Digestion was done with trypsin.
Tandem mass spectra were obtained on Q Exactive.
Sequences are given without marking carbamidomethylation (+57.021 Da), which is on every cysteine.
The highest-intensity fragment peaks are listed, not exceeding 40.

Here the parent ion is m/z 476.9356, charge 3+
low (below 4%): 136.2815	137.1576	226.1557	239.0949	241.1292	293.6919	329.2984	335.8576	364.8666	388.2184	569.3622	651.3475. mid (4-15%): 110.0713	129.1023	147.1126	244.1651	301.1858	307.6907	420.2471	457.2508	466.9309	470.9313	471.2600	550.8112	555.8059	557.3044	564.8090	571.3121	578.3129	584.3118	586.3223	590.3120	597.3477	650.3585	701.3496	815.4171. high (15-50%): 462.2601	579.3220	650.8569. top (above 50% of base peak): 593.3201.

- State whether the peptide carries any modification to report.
  No modification to report.

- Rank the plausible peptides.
  TRLRSPQTTSGPK
Match probability: 0.99
Other contenders: none close

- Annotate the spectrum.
  593.32,b11++
462.26,b8-NH3++
470.93,precursor-H2O+++
564.81,b10++
244.17,y2
597.35,b5-NH3
471.26,precursor-NH3+++
586.32,y11++
555.81,b10-H2O++
129.10,y1-H2O
590.31,y6
584.31,b11-H2O++
307.69,b5++
815.42,y8
420.25,b7++
301.19,y3
147.11,y1
701.35,y7-NH3
226.16,y2-H2O
388.22,y4
241.13,b2-NH3

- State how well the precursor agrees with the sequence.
  m/z calculated: 476.9354. Resulting error: +0.3 ppm.

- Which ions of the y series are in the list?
  y1, y2, y3, y4, y6, y8 and y11.